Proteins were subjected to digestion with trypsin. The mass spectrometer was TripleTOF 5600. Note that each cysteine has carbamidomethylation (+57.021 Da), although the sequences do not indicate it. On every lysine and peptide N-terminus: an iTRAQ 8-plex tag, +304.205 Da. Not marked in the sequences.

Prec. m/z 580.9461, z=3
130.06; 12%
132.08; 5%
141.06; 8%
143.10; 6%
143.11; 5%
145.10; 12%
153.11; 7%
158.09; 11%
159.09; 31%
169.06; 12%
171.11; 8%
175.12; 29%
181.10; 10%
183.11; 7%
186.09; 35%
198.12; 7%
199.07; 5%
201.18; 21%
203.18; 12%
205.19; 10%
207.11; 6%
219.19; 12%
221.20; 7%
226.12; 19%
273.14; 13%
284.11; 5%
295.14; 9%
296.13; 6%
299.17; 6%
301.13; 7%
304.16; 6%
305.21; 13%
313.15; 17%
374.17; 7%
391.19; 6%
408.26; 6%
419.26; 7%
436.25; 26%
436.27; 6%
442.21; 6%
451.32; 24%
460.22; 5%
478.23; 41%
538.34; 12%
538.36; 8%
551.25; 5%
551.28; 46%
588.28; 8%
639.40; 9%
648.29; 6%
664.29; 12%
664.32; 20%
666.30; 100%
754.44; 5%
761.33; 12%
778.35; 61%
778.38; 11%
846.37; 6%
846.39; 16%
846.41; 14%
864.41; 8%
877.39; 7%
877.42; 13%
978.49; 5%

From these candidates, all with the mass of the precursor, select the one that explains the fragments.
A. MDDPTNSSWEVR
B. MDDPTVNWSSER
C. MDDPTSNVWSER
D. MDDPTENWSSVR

Choice B, MDDPTVNWSSER. Matched fragment ions of the b and y series: 6 for A, 11 for B, 8 for C and 6 for D.

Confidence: 0.99
Fragment annotation: y1-NH3+ = 158.09 | imm W = 159.09 | y1+ = 175.12 | internal-NW-CO = 273.14 | internal-NW = 301.13 | y2+ = 304.16 | y3-NH3+ = 374.17 | y3+ = 391.19 | a1+ = 408.26 | b1+ = 436.25 | y4-H2O+ = 460.22 | y4+ = 478.23 | b2+ = 551.28 | b3-H2O+ = 648.29 | y5+ = 664.32 | b3+ = 666.30 | y6-NH3+ = 761.33 | y6+ = 778.35 | b5-H2O+ = 846.39 | b5+ = 864.41 | y7+ = 877.42